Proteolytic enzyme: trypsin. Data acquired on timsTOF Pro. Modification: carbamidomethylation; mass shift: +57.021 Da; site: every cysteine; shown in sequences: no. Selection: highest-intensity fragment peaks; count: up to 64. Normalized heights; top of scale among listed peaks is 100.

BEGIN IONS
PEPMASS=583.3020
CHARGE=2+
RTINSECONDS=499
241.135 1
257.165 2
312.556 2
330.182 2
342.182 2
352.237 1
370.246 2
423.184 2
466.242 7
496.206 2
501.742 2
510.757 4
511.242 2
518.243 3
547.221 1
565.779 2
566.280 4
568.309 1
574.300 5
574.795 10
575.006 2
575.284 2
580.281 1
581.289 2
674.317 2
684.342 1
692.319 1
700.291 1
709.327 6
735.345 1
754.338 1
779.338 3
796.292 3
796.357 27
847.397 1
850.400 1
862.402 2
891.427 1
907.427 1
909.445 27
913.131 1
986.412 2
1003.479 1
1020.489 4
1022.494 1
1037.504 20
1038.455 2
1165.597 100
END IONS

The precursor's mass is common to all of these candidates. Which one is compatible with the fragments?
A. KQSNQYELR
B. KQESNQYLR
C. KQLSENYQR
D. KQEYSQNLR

C, sequence KQLSENYQR. Matched b and y ions: 3 for A, 3 for B, 7 for C and 3 for D.

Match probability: 0.99
Fragment annotation:
352.237: b3-H2O+
370.246: b3+
466.242: y3+
568.309: b5-H2O+
574.300: precursor-H2O++
574.795: precursor-NH3++
580.281: y4+
709.327: y5+
779.338: y6-NH3+
796.357: y6+
891.427: y7-H2O+
909.445: y7+
1037.504: y8+
1165.597: precursor+